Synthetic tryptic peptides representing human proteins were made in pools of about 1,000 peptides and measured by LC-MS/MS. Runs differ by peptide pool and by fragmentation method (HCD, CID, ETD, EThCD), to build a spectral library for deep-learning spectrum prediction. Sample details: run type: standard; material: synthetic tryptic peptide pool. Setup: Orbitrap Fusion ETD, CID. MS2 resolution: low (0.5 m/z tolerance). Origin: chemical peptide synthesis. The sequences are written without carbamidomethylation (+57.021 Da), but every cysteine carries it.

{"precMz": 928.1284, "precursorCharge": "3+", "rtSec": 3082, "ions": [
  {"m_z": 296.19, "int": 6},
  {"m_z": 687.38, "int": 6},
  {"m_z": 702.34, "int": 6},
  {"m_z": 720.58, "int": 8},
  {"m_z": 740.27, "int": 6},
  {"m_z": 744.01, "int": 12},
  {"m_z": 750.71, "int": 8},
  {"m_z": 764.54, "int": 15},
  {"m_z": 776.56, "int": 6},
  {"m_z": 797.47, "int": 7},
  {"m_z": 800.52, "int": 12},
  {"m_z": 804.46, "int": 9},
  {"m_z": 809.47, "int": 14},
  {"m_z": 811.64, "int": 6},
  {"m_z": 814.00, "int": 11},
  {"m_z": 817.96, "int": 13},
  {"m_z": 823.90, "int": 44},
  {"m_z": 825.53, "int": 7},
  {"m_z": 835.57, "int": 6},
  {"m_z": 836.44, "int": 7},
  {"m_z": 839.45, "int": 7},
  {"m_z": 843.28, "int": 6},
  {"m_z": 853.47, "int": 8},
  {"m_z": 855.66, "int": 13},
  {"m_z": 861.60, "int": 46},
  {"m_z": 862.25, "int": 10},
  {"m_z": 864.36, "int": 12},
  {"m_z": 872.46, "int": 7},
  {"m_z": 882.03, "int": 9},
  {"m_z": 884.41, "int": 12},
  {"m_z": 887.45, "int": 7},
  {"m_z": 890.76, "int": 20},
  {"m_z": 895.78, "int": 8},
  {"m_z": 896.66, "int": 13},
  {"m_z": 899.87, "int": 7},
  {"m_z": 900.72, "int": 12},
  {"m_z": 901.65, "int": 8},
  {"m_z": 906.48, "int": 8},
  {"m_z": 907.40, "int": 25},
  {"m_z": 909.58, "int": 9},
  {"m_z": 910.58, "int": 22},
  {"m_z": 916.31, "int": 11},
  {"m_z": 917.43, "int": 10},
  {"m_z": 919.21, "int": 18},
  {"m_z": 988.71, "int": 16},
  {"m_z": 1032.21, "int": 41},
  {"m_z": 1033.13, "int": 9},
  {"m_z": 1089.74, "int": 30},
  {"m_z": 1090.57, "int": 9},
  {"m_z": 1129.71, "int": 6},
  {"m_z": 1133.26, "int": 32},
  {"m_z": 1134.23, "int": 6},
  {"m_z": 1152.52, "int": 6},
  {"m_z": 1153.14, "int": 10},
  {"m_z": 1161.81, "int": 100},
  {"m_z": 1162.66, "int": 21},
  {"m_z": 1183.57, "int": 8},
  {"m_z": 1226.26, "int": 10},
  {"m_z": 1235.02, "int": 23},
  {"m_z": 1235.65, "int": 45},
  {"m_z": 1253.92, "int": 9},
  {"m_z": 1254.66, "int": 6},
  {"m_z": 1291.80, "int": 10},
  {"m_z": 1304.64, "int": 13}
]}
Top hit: ISLFGSDSTTM(ox)VSCLHILAQTLDTR
Confidence: high
Mods: oxidation on M11 | Error: -1.6 ppm | Share of listed intensity explained: 49% | Bonds covered: 13 of 24 | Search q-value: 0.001 | Neutral mass: 2781.363 Da | Residues the ladder does not order: S6-D7, S13-L18, A19-D23
Peak annotations: {"296.19": "b3-H2O", "702.34": "b7-H2O", "764.54": "y13++", "804.46": "y7", "814.00": "y14++", "823.90": "y22+++", "861.60": "y23+++", "887.45": "y15++", "890.76": "y24+++", "988.71": "y17++", "1032.21": "y18++", "1089.74": "y19++ or b20++", "1133.26": "y20++", "1152.52": "y21-H2O++", "1161.81": "y21++", "1226.26": "y22-H2O++", "1235.02": "y22++", "1253.92": "b23++", "1291.80": "y23++", "1304.64": "b24++"}